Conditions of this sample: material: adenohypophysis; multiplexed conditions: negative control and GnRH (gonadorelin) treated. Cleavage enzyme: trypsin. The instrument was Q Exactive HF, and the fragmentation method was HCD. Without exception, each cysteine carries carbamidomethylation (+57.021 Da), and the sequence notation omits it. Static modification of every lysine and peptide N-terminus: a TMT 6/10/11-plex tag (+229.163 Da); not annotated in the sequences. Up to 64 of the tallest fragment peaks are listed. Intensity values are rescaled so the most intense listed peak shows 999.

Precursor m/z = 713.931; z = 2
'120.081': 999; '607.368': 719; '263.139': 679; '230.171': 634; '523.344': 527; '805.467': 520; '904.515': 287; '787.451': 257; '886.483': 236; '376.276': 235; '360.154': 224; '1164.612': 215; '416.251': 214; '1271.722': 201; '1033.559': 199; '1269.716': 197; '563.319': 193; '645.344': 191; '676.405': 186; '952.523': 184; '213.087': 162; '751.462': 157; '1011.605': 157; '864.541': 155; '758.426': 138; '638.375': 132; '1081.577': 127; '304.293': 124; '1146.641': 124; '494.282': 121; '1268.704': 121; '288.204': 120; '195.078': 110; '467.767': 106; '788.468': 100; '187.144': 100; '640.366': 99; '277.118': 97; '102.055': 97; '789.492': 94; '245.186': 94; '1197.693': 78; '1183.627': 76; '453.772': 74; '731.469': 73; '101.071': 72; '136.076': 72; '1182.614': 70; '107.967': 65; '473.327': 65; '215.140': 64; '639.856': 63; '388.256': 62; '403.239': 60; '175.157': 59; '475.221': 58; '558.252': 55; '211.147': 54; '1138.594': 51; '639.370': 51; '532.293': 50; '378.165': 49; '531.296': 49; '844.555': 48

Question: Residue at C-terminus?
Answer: It is lysine (K).

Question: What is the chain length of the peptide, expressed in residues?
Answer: A total of 7 residues.

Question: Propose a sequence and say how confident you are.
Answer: WFLLDFK (confidence 0.99)

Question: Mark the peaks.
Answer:
| m/z | ion |
|---|---|
| 120.08 | imm. F |
| 230.17 | cleaved tag |
| 376.28 | y1 |
| 388.26 | a1 |
| 416.25 | b1 |
| 523.34 | y2 |
| 563.32 | b2 |
| 638.38 | y3 |
| 676.41 | b3 |
| 751.46 | y4 |
| 789.49 | b4 |
| 864.54 | y5 |
| 904.52 | b5 |
| 1011.61 | y6 |
| 1033.56 | b6-H2O |

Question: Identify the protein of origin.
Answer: Small G protein signaling modulator 1 (Sgsm1, A0A8I6A6E1), residues 1056 to 1062; the same sequence is also encoded elsewhere (other genes: 1).